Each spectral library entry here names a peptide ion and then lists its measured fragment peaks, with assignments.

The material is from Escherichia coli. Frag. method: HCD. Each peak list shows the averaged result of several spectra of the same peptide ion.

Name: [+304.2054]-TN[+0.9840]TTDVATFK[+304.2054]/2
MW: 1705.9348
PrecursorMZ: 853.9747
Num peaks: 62
101.0722 34
103.0887 34
105.0959 31
110.0724 178
129.1032 38
139.0877 171
141.0943 126
141.1032 161
143.1009 241
143.1109 96
145.1014 381
145.1110 124
147.1093 248
149.1177 151
157.0981 94
158.0822 61
159.1052 56
160.0889 100
161.1117 82
162.0955 73
163.0991 249
163.1122 190
165.1188 154
166.1030 426
170.1016 34
171.0773 22
175.1203 149
176.1155 33
188.1114 84
188.1518 24
201.1844 999
203.1854 238
205.1921 266
219.1950 694
221.1958 160
223.2027 183
233.1330 37
251.1450 72
259.0950 78
261.1016 26
305.2120 285 intact tag
323.2223 242
362.2337 92
388.2495 135
404.2769 62
406.2605 155 b1
451.3192 423 y1
503.2760 33 b2-H2O
522.2931 91
598.3856 127 y2
699.4356 117 y3
770.4720 72 y4
838.4118 302 b5
844.9696 56 precursor-H2O++
869.5396 90 y5
937.4778 88 b6
1008.5215 107 b7
1091.5449 84 b8-H2O
1186.6537 82 y8
1301.6842 38 y9
1402.7394 222
1564.8295 32
Reliability: 0.99

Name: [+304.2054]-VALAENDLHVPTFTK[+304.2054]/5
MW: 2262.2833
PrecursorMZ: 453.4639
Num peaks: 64
102.0558 230 imm(E)
103.0551 190
110.0722 999 imm(H)
129.1031 59
139.0873 172
141.0939 147
141.1035 42
143.1016 205
145.1011 202
145.1105 139
147.1098 181
149.1173 122
152.6077 45
153.1090 995
157.0974 46
157.1344 495
158.0822 52
162.0946 49
163.0984 132
163.1112 70
166.1025 364
171.1138 70
173.0930 138
185.1292 176
199.1091 70
201.0882 136
201.1846 305
203.1845 165
205.1236 42
205.1911 192
209.1409 130
219.1941 304
221.1962 74
223.2016 65
237.1354 156
251.1512 55
276.6862 52 y2++
305.2109 397 intact tag
366.1786 72 int. DLH
376.2834 60 a1
404.2801 811 b1
447.3185 48 a2
451.3180 766 y1
475.3172 657 b2
480.2227 153 int. NDLH
552.3661 346 y2
579.2927 51
588.4014 212 b3
591.2507 47
609.2668 137
634.3489 68 b9++
634.8506 123
680.3046 131
683.8890 48 b10++
708.3321 149
779.3657 163
779.4999 45
879.5209 173 y5-H2O
897.5373 170 y5
898.5295 132 y5 13C
1017.5436 124 b7
1131.6436 58
2019.5961 44
2182.2947 45
Reliability: 0.99

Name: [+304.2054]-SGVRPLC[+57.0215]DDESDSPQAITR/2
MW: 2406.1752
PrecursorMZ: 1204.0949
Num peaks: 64
101.0719 38 imm(Q)
133.7910 117
133.8353 37
133.8466 149
133.9024 107
139.0876 34
143.1017 41
158.0936 46 y1-NH3
175.1202 350 y1
201.1839 69
219.1942 38
226.1200 82 int. PQ
259.1419 60 y2-NH3
276.1683 58 y2
297.1581 94 int. PQA
374.2336 44
384.1897 57 int. SPQA
389.2527 44 y3
392.2447 71 b1
449.2647 67 b2
460.2887 53 y4
520.3401 57 a3
548.3354 66 b3
662.4171 70
668.3762 34 y6-NH3
676.4404 37 a4
685.4047 95 y6
687.4139 83 b4-NH3
704.4395 139 b4
742.4275 41
754.4242 38 y7-H2O
755.4117 49 y7-NH3
772.4374 999 y7
818.3856 93 b12++
861.9075 54 b13++
862.3981 40 b13++ 13C
974.4843 133 y9
974.9628 100
1009.9788 75 b16++
1067.0283 48
1085.5314 34 y10-H2O
1103.5417 249 y10
1158.5845 36
1159.1063 53
1159.5903 38
1173.5896 36
1174.5876 81
1175.0669 38
1182.5919 50
1183.0786 57
1183.5952 63
1187.5928 52
1189.6329 304 b8
1190.0770 33
1195.1057 135 precursor-H2O++
1195.5969 328 precursor-NH3++
1206.0687 86
1218.5713 184 y11
1304.6642 254 b9
1433.7134 47 b10
1563.7620 37
1618.7422 60 b12-NH3
1636.7659 377
1703.7736 102 y15
Reliability: 0.99